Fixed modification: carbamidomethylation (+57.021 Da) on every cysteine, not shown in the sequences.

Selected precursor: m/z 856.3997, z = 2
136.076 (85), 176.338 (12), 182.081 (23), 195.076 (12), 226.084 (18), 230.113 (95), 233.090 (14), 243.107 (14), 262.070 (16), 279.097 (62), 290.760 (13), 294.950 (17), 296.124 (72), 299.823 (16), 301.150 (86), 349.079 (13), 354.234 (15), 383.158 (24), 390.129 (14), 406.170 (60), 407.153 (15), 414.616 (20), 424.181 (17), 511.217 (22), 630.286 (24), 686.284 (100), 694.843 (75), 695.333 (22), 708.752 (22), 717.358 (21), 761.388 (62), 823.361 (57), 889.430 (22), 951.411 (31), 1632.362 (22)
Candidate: TQAPSYLQQN[Deamidated]GVQNY
Estimated confidence: 90%
Not ruled out: TQAPSYLQQ[Deamidated]NGVQNY (prob. 5%)
The peaks do not settle the modification site.
Mods: deamidation on N10 | Chemical formula: C74H110N20O27 | Explained intensity: 62%
Assigned peaks (best match): y1 (182.081) | y2 (296.124) | y3 (424.181) | y7 (823.361) | y8 (951.411) | b2 (230.113) | b3 (301.150) | b7 (761.388) | b8 (889.430) | y2-17 (279.097) | y3-18 (406.170) | y3-17 (407.153) | b6-18 (630.286) | internal QN (243.107) | internal PSYLQQ (717.358) | imm(Y) (136.076)

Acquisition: Sample source (organism): Homo sapiens. The method of fragmentation was HCD.